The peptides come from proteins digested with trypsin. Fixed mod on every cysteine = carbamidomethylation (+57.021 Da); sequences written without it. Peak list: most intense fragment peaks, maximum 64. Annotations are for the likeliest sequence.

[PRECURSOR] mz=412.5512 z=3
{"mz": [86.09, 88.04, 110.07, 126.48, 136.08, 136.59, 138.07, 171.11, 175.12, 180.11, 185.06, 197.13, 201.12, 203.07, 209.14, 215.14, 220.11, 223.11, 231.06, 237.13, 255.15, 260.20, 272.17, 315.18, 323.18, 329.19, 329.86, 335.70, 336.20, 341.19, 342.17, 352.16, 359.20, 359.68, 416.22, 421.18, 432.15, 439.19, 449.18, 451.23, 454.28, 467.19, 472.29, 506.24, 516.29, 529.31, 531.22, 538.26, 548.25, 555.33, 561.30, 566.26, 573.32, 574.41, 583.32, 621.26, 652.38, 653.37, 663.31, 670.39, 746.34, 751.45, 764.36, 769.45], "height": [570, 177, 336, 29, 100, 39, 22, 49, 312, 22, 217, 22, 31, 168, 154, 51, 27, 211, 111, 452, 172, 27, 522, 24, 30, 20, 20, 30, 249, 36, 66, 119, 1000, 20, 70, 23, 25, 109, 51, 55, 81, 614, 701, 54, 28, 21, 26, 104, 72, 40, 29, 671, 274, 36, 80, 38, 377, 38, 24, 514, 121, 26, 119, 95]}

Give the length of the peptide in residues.
11 residues.

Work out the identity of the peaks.
y1: 175.12
y2: 272.17
y2 2+: 136.59
y3: 359.20
y3 2+: 180.11
y4: 472.29
y6: 670.39
y6 2+: 335.70
y7: 769.45
b2: 231.06
b4: 467.19
b5: 566.26
b6: 663.31
b7: 764.36
y2-NH3: 255.15
y3-H2O: 341.19
y3-NH3: 342.17
y4-H2O: 454.28
y5-H2O: 555.33
y6-H2O: 652.38
y7-H2O: 751.45
b4-H2O: 449.18
b5-H2O: 548.25
b7-H2O: 746.34
a1: 88.04
a2: 203.07
a4: 439.19
a5: 538.26
int VP: 197.13
int LS: 201.12
int VH-CO: 209.14
int TL: 215.14
int VH: 237.13
int VHV: 336.20
int DVH: 352.16
int DVHV: 451.23
imm L/I: 86.09
imm H: 110.07

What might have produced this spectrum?
DDVHVPTLSPR - 0.99

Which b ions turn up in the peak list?
b2, b4, b5, b6 and b7.

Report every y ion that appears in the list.
y1, y2, y3, y4, y6 and y7.

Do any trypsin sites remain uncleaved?
It has none.

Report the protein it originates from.
Enoyl reductase (ER) domain-containing protein (SMACR_05628, A0A8S8ZIR0), residues 29 to 39.